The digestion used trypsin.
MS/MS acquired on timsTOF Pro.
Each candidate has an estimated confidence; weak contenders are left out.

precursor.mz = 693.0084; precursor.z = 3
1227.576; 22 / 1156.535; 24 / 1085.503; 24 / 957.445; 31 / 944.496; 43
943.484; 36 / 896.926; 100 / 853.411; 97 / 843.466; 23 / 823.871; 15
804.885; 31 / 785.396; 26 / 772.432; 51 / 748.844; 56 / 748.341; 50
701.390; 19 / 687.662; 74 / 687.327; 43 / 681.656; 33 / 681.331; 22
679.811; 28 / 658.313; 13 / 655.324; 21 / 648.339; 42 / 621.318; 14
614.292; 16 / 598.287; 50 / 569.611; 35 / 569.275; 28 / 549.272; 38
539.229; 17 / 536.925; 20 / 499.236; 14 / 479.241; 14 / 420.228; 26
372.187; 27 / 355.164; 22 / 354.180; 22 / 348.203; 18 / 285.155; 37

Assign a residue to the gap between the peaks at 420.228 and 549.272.
gap=129.044; residue=glutamate (E); residue mass=129.043

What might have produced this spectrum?
NGLSPLHMAAQGDHVEC(pam)VK (confidence 0.99)

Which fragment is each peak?
420.228 = y3 | 549.272 = y4 | 648.339 = y5 | 785.396 = y6 | 957.445 = y8 | 1085.503 = y9 | 1156.535 = y10 | 1227.576 = y11 | 614.292 = y11^2+ | 679.811 = y12^2+ | 748.341 = y13^2+ | 804.885 = y14^2+ | 853.411 = y15^2+ | 896.926 = y16^2+ | 598.287 = y16^3+ | 285.155 = b3 | 372.187 = b4 | 354.180 = b4-H2O | 355.164 = b4-NH3 | 687.327 = precursor-NH3^3+ | 348.203 = int. PLH | 479.241 = int. PLHM | 621.318 = int. PLHMAA | 687.662 = precursor-NH3^3+ isotope | 748.844 = y13^2+ isotope